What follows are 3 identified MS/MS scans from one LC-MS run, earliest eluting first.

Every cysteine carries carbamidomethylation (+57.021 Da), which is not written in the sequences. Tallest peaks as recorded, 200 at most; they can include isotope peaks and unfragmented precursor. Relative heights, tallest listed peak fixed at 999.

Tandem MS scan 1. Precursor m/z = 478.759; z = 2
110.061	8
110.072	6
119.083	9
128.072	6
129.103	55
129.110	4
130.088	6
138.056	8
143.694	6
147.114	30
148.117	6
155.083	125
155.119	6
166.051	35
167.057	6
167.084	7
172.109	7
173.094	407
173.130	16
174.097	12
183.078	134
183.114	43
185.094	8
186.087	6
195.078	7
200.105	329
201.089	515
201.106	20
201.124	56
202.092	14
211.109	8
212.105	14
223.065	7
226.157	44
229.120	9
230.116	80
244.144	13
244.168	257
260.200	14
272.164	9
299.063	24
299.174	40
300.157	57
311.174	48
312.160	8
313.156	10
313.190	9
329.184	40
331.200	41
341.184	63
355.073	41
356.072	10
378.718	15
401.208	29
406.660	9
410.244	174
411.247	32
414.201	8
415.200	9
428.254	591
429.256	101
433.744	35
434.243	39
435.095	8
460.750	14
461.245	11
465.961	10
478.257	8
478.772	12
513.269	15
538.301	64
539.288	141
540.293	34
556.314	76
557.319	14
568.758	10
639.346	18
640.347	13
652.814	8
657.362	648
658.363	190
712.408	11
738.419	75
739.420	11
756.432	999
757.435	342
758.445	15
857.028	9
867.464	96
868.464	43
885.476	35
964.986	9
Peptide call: AQ[+0.9840]VTQPSPK (prob. 99%)
Elemental formula: C41H69N11O15
Identified fragments: {"129.103": "y1-H2O", "130.088": "y1-NH3", "147.114": "y1", "148.117": "y1 13C", "167.084": "internal PS-H2O", "173.094": "a2", "173.130": "internal VT-CO", "174.097": "a2 13C", "183.078": "b2-H2O", "183.114": "internal VT-H2O", "185.094": "internal PS", "201.089": "b2", "201.124": "internal VT", "202.092": "b2 13C", "212.105": "internal TQ-H2O", "226.157": "y2-H2O", "229.120": "internal Q[+0.9840]V", "230.116": "internal TQ", "244.168": "y2", "272.164": "a3", "300.157": "b3", "313.156": "internal QPS", "313.190": "y3-H2O", "329.184": "y6 2+", "331.200": "y3", "378.718": "y7 2+", "401.208": "b4", "410.244": "y4-H2O", "411.247": "y4-H2O 13C", "414.201": "internal TQPS", "428.254": "y4", "429.256": "y4 13C", "538.301": "y5-H2O", "539.288": "y5-NH3", "540.293": "y5-NH3 13C", "556.314": "y5", "557.319": "y5 13C", "639.346": "y6-H2O", "640.347": "y6-H2O 13C", "657.362": "y6", "658.363": "y6 13C", "738.419": "y7-H2O", "739.420": "y7-H2O 13C", "756.432": "y7", "757.435": "y7 13C", "867.464": "y8-H2O", "868.464": "y8-H2O 13C", "885.476": "y8"}

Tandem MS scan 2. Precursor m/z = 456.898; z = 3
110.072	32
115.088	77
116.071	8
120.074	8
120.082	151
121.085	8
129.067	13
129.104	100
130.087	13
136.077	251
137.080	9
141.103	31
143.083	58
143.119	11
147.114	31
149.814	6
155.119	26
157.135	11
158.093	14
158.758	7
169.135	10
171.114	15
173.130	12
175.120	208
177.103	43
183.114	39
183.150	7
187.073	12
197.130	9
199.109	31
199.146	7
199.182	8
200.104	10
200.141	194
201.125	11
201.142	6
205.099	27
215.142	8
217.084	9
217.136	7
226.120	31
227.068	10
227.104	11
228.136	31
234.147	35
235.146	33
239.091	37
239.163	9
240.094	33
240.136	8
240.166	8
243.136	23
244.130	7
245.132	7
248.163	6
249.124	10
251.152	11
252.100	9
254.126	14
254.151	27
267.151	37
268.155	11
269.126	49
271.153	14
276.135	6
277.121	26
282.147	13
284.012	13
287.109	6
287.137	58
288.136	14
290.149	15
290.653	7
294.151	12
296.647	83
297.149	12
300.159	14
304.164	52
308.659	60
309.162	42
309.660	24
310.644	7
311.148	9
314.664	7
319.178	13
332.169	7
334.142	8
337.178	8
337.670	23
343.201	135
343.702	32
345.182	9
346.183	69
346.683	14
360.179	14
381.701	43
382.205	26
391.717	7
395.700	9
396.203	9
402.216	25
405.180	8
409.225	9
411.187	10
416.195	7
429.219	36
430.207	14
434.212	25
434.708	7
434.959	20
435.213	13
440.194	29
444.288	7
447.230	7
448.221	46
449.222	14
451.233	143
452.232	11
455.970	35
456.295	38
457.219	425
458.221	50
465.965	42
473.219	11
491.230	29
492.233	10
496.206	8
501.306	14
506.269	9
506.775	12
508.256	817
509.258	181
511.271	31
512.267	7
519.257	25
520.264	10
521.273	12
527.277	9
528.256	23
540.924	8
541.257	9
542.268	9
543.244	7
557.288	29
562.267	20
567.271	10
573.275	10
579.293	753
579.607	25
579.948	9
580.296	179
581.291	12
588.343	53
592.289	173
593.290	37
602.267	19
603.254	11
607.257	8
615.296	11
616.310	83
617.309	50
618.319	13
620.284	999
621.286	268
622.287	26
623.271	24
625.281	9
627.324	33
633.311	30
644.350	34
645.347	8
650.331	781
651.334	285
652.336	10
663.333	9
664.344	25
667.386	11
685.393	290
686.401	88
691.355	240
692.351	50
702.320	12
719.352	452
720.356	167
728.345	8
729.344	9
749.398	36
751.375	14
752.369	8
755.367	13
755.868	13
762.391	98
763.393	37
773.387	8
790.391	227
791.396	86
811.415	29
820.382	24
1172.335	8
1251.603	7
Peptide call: NRGQ[+0.9840]YVAAGFER (prob. 95%); N[+0.9840]RGQYVAAGFER (prob. 5%)
Elemental formula: C59H89N19O19
Identified fragments, taking the likeliest candidate: {"115.088": "internal AA-CO", "120.082": "Imm-F", "121.085": "Imm-F 13C", "129.067": "internal AG", "136.077": "Imm-Y", "137.080": "Imm-Y 13C", "143.083": "internal AA", "143.119": "internal VA-CO", "158.093": "y1-NH3", "171.114": "internal VA", "175.120": "y1", "177.103": "internal GF-CO", "187.073": "internal GQ[+0.9840]", "200.104": "internal AAG", "205.099": "internal GF", "226.120": "y3 2+", "249.124": "internal FE-CO", "254.126": "b2-NH3", "271.153": "b2", "276.135": "internal AGF", "277.121": "internal FE", "287.137": "y2-NH3", "290.149": "y5 2+", "290.653": "y5 2+ 13C", "304.164": "y2", "310.644": "b5 2+", "311.148": "b3-NH3", "334.142": "internal GFE", "360.179": "b6 2+", "395.700": "b7 2+", "396.203": "b7 2+ 13C", "405.180": "internal AGFE", "440.194": "b4-NH3", "448.221": "y8-NH3 2+", "451.233": "y3", "491.230": "y4-NH3", "492.233": "y4-NH3 13C", "508.256": "y4", "509.258": "y4 13C", "541.257": "y10-NH3 2+", "562.267": "y5-NH3", "579.293": "y5", "580.296": "y5 13C", "592.289": "a5", "593.290": "a5 13C", "602.267": "b5-H2O", "603.254": "b5-NH3", "620.284": "b5", "621.286": "b5 13C", "622.287": "b5 13C2", "650.331": "y6", "651.334": "y6 13C", "652.336": "y6 13C2", "691.355": "a6", "702.320": "b6-NH3", "719.352": "b6", "720.356": "b6 13C", "749.398": "y7", "762.391": "a7", "763.393": "a7 13C", "790.391": "b7", "791.396": "b7 13C"}

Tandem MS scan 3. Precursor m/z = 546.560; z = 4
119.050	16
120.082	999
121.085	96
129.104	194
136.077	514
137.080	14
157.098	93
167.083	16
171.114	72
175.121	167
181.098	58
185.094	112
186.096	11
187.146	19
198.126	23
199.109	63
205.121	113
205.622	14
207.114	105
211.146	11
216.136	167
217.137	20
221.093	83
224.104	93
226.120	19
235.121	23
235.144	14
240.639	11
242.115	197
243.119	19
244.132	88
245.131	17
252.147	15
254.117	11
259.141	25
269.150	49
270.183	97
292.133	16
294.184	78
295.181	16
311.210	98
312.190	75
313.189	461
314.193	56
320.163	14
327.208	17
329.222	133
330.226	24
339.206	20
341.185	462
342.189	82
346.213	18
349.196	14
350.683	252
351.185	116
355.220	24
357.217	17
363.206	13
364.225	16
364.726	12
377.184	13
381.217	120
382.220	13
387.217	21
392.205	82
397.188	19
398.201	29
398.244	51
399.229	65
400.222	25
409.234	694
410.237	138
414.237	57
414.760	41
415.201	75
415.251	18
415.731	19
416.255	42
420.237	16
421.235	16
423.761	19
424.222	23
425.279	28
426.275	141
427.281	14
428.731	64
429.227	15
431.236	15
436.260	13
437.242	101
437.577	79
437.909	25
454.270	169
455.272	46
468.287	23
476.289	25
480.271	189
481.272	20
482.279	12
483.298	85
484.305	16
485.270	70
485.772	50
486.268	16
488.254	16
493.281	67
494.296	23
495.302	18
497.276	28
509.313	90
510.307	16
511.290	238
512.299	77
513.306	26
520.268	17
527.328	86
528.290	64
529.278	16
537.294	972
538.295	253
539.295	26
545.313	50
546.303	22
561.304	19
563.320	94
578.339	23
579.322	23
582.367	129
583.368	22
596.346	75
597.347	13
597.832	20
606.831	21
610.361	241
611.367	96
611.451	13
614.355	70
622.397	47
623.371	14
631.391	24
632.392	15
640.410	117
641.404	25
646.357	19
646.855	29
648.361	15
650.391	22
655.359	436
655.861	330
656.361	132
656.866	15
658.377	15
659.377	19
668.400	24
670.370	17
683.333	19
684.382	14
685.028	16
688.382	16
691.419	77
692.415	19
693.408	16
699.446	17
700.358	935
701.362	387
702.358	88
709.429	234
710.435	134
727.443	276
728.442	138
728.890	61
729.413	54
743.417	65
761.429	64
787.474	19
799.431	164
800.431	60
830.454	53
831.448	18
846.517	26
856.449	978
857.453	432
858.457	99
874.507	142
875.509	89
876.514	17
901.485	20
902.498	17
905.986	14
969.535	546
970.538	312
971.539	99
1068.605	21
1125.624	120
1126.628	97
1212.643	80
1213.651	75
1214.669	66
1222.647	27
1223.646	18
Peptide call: SKLPTLSFPSGVIGVYGAPHR (prob. 99%)
Elemental formula: C101H159N27O27
Identified fragments: {"120.082": "Imm-F", "121.085": "Imm-F 13C", "129.104": "internal GV-CO", "136.077": "Imm-Y", "137.080": "Imm-Y 13C", "157.098": "internal GV", "167.083": "internal PS-H2O", "171.114": "internal IG", "175.121": "y1", "185.094": "internal PS", "186.096": "internal PS 13C", "198.126": "b2-H2O", "199.109": "b2-NH3", "205.121": "y3 2+", "205.622": "y3 2+ 13C", "211.146": "internal LP", "216.136": "b2", "217.137": "internal FP-CO", "221.093": "internal YG", "224.104": "internal PSG-H2O", "226.120": "internal GAP", "235.121": "internal PH", "240.639": "y4 2+", "242.115": "internal PSG", "243.119": "internal PSG 13C", "244.132": "internal SGV", "245.131": "internal FP", "269.150": "y5 2+", "270.183": "internal GVI", "292.133": "internal YGA", "311.210": "b3-H2O", "320.163": "internal GVY", "327.208": "internal GVIG", "329.222": "b3", "330.226": "b3 13C", "341.185": "internal PSGV", "342.189": "internal PSGV 13C", "350.683": "y6 2+", "351.185": "y6 2+ 13C", "355.220": "b7-H2O 2+", "357.217": "internal SGVI", "364.225": "b7 2+", "364.726": "b7 2+ 13C", "377.184": "internal GVYG", "392.205": "y3-NH3", "399.229": "internal PTLS", "400.222": "y7 2+", "409.234": "y3", "410.237": "y3 13C", "425.279": "internal LPTL", "426.275": "b4", "427.281": "b4 13C", "428.731": "y8 2+", "437.242": "y13 3+", "437.577": "y13 3+ 13C", "437.909": "y13 3+ 13C2", "454.270": "internal PSGVI", "455.272": "internal PSGVI 13C", "480.271": "y4", "481.272": "y4 13C", "482.279": "y4 13C2", "485.270": "y9 2+", "485.772": "y9 2+ 13C", "509.313": "b5-H2O", "511.290": "internal PSGVIG", "520.268": "y5-NH3", "527.328": "b5", "537.294": "y5", "538.295": "y5 13C", "539.295": "y5 13C2", "563.320": "y11 2+", "597.832": "y12-H2O 2+", "606.831": "y12 2+", "622.397": "b6-H2O", "640.410": "b6", "646.357": "y13-H2O 2+", "646.855": "y13-H2O 2+ 13C", "655.359": "y13 2+", "655.861": "y13 2+ 13C", "656.361": "y13 2+ 13C2", "656.866": "y13 2+ 13C3", "670.370": "b20 3+", "683.333": "y6-NH3", "684.382": "b14-NH3 2+", "699.446": "a7", "700.358": "y6", "701.362": "y6 13C", "709.429": "b7-H2O", "710.435": "b7-H2O 13C", "727.443": "b7", "728.442": "b7 13C", "728.890": "y14 2+", "799.431": "y7", "800.431": "y7 13C", "846.517": "a8", "856.449": "y8", "857.453": "y8 13C", "858.457": "y8 13C2", "874.507": "b8", "875.509": "b8 13C", "876.514": "b8 13C2", "969.535": "y9", "970.538": "y9 13C", "971.539": "y9 13C2", "1068.605": "y10", "1125.624": "y11", "1126.628": "y11 13C"}

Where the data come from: The sample is from Homo sapiens. Digested with trypsin. The spectra were recorded with HCD fragmentation.